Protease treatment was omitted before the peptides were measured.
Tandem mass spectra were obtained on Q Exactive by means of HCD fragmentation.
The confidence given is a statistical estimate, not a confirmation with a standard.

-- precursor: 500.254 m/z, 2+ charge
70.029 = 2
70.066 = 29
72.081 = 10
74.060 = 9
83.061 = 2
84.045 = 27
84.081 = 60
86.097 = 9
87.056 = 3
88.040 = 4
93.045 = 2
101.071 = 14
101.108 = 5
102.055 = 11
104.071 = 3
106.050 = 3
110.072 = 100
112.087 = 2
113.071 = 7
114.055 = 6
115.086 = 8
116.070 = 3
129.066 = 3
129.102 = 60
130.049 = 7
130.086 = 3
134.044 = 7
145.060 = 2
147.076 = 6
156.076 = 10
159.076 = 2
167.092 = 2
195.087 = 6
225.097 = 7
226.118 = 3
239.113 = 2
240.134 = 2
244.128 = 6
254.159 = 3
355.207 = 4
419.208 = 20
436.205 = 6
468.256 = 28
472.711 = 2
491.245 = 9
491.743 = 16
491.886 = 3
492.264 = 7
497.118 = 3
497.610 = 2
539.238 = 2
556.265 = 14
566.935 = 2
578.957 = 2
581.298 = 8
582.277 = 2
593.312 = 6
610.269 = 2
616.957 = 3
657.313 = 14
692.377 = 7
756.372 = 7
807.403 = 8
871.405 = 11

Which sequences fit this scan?
KDVTHPRM(+15.99)
P(correct): 99%
Next best: nothing close

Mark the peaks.
70.066 immonium P, 72.081 immonium V, 74.060 immonium T, 84.081 immonium K-NH3, 88.040 immonium D, 101.108 a1, 102.055 y1-CH4SO, 110.072 immonium H, 112.087 immonium R-NH3, 226.118 b2-H2O, 239.113 int TH, 244.128 b2, 254.159 int PR, 355.207 y3-CH4SO, 419.208 y3, 436.205 y7^2+, 468.256 prec-CH4SO^2+, 491.245 prec-H2O^2+, 491.743 prec-NH3^2+, 492.264 y4-CH4SO, 539.238 y4-NH3, 556.265 y4, 581.298 b5, 593.312 y5-CH4SO, 657.313 y5, 692.377 y6-CH4SO, 756.372 y6, 807.403 y7-CH4SO, 871.405 y7

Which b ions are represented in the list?
b2 and b5.

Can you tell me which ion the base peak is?
Assignment for m/z 110.072: immonium H, i.e. the immonium ion of histidine.

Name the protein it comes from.
T-complex protein 1 subunit gamma (CCT3, P49368), residues 222 to 229.

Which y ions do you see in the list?
y3, y4, y5, y6 and y7.